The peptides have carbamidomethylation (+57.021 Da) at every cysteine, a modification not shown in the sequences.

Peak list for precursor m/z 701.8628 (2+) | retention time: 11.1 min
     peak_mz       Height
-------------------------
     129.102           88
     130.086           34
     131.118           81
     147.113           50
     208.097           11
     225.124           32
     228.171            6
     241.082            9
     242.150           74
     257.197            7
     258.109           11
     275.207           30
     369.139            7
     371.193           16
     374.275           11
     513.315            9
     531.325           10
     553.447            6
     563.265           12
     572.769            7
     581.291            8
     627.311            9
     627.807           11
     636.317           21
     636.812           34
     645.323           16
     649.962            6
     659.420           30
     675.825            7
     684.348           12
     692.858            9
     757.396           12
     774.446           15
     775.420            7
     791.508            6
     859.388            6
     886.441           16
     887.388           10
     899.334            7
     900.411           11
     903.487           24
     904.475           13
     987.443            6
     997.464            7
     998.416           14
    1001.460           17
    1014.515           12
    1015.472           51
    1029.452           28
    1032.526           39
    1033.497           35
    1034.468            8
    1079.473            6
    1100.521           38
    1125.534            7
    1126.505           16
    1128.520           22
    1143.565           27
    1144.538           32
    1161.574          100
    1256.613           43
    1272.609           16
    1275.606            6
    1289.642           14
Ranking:
1) LQEEEDREVKK (prob. 99%)
Theoretical neutral mass: 1401.7100 Da
Precursor mass error: +0.8 ppm
Intensity explained: 69%
Cleavages seen: 10 of 10
Interpreted peaks:
147.11 y1
275.21 y2
374.28 y3
659.42 y5
774.45 y6
903.49 y7
1032.53 y8
1161.57 y9
581.29 y9++
1289.64 y10
645.32 y10++
242.15 b2
371.19 b3
900.41 b7
1029.45 b8
1128.52 b9
1256.61 b10
129.10 y1-H2O
130.09 y1-NH3
257.20 y2-H2O
1014.52 y8-H2O
1143.57 y9-H2O
1144.54 y9-NH3
572.77 y9-NH3++
1272.61 y10-NH3
636.32 y10-H2O++
636.81 y10-NH3++
225.12 b2-NH3
1001.46 a8
1100.52 a9
692.86 p-H2O++
228.17 VK internal
258.11 QE internal
513.32 REVK internal

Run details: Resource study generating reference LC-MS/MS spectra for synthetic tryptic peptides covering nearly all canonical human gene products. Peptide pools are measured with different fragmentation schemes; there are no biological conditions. Experimental condition: run type: standard. Fragmentation: HCD. Source: synthetic peptides.